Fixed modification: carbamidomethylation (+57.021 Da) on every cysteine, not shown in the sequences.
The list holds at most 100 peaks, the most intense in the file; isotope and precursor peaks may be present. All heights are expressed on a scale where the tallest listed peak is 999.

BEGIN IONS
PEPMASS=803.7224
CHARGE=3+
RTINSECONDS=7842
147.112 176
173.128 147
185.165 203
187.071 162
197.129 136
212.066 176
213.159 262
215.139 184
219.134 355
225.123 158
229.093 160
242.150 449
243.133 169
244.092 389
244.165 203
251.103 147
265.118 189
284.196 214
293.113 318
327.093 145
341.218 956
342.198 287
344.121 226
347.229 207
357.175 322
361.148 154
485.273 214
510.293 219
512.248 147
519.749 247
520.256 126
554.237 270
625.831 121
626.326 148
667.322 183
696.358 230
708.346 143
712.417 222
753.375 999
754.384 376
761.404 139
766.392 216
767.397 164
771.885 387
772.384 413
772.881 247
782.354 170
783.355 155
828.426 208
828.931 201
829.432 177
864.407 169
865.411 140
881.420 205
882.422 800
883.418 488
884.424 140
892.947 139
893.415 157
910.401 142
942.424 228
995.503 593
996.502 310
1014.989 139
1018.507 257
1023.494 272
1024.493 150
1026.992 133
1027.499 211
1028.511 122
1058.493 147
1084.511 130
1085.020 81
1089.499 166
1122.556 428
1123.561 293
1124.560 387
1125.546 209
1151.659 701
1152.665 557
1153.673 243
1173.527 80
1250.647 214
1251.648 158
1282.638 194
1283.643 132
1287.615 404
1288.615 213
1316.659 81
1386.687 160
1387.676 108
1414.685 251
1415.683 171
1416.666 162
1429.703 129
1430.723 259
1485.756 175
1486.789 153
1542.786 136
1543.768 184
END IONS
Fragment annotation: 147.112 (y1+), 225.123 (b2-NH3+), 242.150 (b2+), 244.092 (EGG internal), 347.229 (y3+), 357.175 (b3+), 510.293 (y4+), 512.248 (b9++), 554.237 (PFGHD internal), 667.322 (PFGHDL internal), 696.358 (y6+), 753.375 (y7+), 754.384 (y7+ 13C), 864.407 (y8-H2O+), 865.411 (y8-H2O+ 13C), 882.422 (y8+), 883.418 (y8+ 13C), 884.424 (y8+ 13C2), 910.401 (b8+), 995.503 (y9+), 996.502 (y9+ 13C), 1023.494 (b9+), 1024.493 (b9+ 13C), 1026.992 (y18++), 1027.499 (y18++ 13C), 1084.511 (y19++), 1085.020 (y19++ 13C), 1122.556 (b10+), 1123.561 (b10+ 13C), 1124.560 (y10+), 1287.615 (y11+), 1288.615 (y11+ 13C), 1386.687 (y12+), 1414.685 (b12+), 1415.683 (b12+ 13C)
Proposed peptides:
1. LQDPFGHDLVYELEGGEYSLK, probability 0.99
Modifications: none
Molecular formula: C110H161N25O36
Precursor error: -3.4 ppm
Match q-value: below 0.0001
Organism: Bdellovibrio bacteriovorus
Precursor neutral mass: 2408.145 Da

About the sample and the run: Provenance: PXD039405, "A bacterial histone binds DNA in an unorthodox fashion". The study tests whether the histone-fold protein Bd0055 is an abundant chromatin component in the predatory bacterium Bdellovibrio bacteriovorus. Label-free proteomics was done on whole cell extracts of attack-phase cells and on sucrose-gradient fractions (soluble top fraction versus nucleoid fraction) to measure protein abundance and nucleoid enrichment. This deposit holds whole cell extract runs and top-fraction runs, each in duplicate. The sample: organism: Bdellovibrio bacteriovorus; material: cells; extract: whole cell extract; method: Q Exactive, HCD, 120 min gradient. Enzymatic digestion was performed using trypsin. Acquired with HCD fragmentation.